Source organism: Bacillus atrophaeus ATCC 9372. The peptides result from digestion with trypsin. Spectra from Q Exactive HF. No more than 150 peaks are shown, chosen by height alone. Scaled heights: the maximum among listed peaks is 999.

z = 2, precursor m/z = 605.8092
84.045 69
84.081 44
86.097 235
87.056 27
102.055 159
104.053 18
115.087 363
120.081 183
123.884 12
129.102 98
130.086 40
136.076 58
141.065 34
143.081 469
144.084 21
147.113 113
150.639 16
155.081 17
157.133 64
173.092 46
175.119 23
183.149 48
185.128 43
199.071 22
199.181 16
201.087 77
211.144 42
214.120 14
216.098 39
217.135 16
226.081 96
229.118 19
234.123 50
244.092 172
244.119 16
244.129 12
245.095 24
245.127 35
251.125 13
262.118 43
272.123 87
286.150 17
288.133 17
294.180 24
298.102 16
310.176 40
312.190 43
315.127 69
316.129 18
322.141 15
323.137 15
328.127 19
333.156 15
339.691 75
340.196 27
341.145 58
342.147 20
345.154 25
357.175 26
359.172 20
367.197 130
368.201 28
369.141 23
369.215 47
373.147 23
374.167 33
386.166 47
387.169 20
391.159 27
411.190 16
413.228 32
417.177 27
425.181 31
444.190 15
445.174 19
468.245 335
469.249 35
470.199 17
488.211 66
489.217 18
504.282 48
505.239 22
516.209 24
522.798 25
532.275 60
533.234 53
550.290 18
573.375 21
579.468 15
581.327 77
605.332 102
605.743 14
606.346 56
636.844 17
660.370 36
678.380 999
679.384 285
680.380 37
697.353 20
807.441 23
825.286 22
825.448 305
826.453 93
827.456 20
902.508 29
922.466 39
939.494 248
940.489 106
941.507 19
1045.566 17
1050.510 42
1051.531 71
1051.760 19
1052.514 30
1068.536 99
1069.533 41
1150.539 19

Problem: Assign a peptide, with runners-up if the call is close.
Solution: AAENFPITGYK - 99%

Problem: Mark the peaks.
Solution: 84.045 is Imm-E-H2O, 84.081 is Imm-K-NH3, 86.097 is Imm-L/I, 87.056 is Imm-N, 102.055 is Imm-E, 115.087 is a2, 120.081 is Imm-F, 129.102 is y1-H2O, 130.086 is y1-NH3, 136.076 is Imm-Y, 143.081 is b2, 144.084 is b2 iso1, 147.113 is y1, 173.092 is internal AE-CO, 183.149 is internal PI-CO, 201.087 is internal AE, 211.144 is internal PI, 216.098 is internal EN-CO, 217.135 is internal FP-CO, 226.081 is internal EN-H2O, 234.123 is internal NF-CO, 244.092 is internal EN, 244.129 is a3, 245.095 is internal EN iso1, 245.127 is internal FP, 262.118 is internal NF, 272.123 is b3, 294.180 is internal PIT-H2O, 310.176 is y2, 312.190 is internal PIT, 315.127 is internal AEN, 316.129 is internal AEN iso1, 322.141 is internal TGY, 339.691 is y6++, 340.196 is y6++ iso1, 359.172 is internal NFP, 367.197 is y3, 368.201 is y3 iso1, 369.141 is b4-NH3, 369.215 is internal PITG, 386.166 is b4, 387.169 is b4 iso1, 391.159 is internal ENF, 413.228 is y7++, 468.245 is y4, 469.249 is y4 iso1, 488.211 is internal ENFP, 489.217 is internal ENFP iso1, 505.239 is a5, 516.209 is b5-NH3, 532.275 is internal PITGY, 533.234 is b5, 581.327 is y5, 660.370 is y6-H2O, 678.380 is y6, 679.384 is y6 iso1, 807.441 is y7-H2O, 825.448 is y7, 826.453 is y7 iso1, 827.456 is y7 iso2, 922.466 is y8-NH3, 939.494 is y8, 1068.536 is y9, 1069.533 is y9 iso1

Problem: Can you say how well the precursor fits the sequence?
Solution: A theoretical m/z of 605.8088 puts the error at +0.7 ppm.

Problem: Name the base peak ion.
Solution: m/z 678.380 = y6; the last 6 residues (PITGYK), charge 1+.